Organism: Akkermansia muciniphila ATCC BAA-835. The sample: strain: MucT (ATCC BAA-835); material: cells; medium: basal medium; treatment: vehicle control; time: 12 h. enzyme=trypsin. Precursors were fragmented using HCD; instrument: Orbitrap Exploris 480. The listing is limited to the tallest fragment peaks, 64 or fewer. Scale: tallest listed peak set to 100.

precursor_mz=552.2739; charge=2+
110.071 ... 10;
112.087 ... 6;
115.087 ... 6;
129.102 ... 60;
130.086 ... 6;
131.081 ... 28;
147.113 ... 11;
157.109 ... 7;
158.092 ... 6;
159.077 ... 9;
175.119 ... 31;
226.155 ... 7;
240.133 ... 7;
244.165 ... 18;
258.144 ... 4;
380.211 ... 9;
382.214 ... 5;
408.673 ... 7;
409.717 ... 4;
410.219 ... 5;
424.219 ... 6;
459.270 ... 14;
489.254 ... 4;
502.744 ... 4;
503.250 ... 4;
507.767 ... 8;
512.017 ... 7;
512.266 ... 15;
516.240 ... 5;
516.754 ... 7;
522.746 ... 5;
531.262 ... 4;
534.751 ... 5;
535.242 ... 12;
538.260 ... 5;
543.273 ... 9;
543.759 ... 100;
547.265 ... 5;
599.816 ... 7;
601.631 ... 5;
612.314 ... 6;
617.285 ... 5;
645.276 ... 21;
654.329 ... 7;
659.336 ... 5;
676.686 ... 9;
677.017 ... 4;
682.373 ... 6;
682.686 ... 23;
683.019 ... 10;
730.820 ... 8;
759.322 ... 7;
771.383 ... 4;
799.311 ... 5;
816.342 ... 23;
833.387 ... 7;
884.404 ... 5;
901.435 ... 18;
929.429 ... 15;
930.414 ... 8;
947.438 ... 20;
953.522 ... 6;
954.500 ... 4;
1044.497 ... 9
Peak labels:
175.12 y1
459.27 y4
659.34 y6
833.39 y7
947.44 y8
516.24 b4
645.28 b5
759.32 b6
816.34 b7
408.67 b7++
929.43 b8
157.11 y1-H2O
158.09 y1-NH3
930.41 y8-NH3
799.31 b7-NH3
617.29 a5
901.44 a8
543.27 prec-H2O++
543.76 prec-NH3++
112.09 imm. R-NH3
Candidate peptides:
#1 RNC[+71.0371]AENGIR - 90%
Modifications: propionamide on C3 | Theoretical neutral mass: 1102.5302 Da | Error: +2.8 ppm | Matched intensity: 45% | Bonds covered: 8 of 8 | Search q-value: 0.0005 | Neutral mass: 1102.533 Da